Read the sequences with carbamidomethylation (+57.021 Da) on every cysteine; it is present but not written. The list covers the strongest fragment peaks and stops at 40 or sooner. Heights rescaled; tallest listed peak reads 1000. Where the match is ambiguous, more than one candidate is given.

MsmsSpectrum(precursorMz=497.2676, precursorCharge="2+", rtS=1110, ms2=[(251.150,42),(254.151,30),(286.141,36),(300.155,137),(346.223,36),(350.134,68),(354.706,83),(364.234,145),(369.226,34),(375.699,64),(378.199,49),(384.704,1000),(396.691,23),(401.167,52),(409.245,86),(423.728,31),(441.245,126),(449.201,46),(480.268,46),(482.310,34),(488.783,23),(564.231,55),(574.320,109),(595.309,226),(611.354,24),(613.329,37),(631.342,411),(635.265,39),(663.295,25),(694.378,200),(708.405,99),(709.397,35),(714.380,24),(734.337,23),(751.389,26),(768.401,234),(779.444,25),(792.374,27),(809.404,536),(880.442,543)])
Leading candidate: IADVGEYVK
Conf.: 0.99
PTMs: none; Formula: C45H72N10O15; Calculated monoisotopic mass: 992.5179 Da; Mass error: +2.8 ppm; Matched intensity: 40%; Cleavages seen: 5 of 8; Protein's organism: Myxococcus xanthus; Measured neutral mass: 992.521 Da; Termini: one end was not made by the enzyme
What each peak is: 286.141 internal ADV, 300.155 b3, 350.134 internal GEY, 396.691 y7-NH3²⁺, 401.167 internal DVGE, 409.245 y3, 449.201 internal VGEY, 595.309 y5, 694.378 y6, 792.374 y7-NH3, 809.404 y7, 880.442 y8

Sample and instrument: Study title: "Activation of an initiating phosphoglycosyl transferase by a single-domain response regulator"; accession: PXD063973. The specimen is from Myxococcus xanthus DK 1622. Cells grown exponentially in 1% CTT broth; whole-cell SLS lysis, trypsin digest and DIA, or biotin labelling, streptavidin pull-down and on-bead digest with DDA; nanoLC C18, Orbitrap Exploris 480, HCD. Sample details: strain: DK1622 background; material: cells. Peptides were generated by digestion with trypsin. Acquisition: HCD on Orbitrap Exploris 480.